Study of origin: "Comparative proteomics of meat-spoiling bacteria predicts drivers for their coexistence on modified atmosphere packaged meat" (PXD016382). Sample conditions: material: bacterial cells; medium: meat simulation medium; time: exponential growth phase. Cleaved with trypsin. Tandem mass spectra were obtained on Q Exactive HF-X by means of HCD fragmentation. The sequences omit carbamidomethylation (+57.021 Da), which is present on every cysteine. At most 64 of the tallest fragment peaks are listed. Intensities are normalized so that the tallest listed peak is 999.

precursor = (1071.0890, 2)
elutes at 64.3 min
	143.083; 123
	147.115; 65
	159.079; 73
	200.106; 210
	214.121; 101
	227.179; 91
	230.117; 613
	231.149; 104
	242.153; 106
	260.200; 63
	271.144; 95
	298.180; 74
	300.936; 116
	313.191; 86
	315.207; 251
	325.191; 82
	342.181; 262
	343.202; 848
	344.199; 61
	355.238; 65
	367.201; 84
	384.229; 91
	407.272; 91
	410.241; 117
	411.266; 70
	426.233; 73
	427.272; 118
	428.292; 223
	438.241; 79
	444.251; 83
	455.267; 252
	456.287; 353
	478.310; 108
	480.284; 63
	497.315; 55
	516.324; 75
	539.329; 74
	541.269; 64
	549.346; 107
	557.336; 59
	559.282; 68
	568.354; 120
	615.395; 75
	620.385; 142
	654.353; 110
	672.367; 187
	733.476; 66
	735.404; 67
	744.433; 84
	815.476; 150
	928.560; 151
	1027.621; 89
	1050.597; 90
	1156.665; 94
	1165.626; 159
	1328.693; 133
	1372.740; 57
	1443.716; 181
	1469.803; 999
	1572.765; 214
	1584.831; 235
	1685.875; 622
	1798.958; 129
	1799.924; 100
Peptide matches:
* TGALITDPSEEVLAEVEVLR - 0.99
Modifications: none
Formula: C93H157N23O34
Error: +17.3 ppm
Taxon: Carnobacterium maltaromaticum
Peak identities: b(2) (159.08), int(LI) (227.18), b(3) (230.12), int(GAL) (242.15), a(4) (315.21), b(4)-H2O (325.19), b(4) (343.20), int(GALI) (355.24), a(5) (428.29), b(5) (456.29), y(4) (516.32), b(6)-H2O (539.33), b(6) (557.34), y(5) (615.40), b(7)-H2O (654.35), b(7) (672.37), y(13)^2+ (735.40), y(6) (744.43), y(7) (815.48), y(8) (928.56), y(9) (1027.62), y(10) (1156.67), y(12) (1372.74), y(13) (1469.80), y(14) (1584.83), y(15) (1685.88), y(16) (1798.96)
Probable co-eluting peptide: AAAQLLEDYDTTDIAAAFLK [z=2] - b(2) (143.08), y(1) (147.12), b(3) (214.12), y(2) (260.20), b(4) (342.18), y(3) (407.27), b(5) (455.27), y(4) (478.31), y(5) (549.35), b(6) (568.35), y(6) (620.39), y(10) (1050.60), y(11) (1165.63), y(12) (1328.69), y(13) (1443.72), y(14) (1572.77)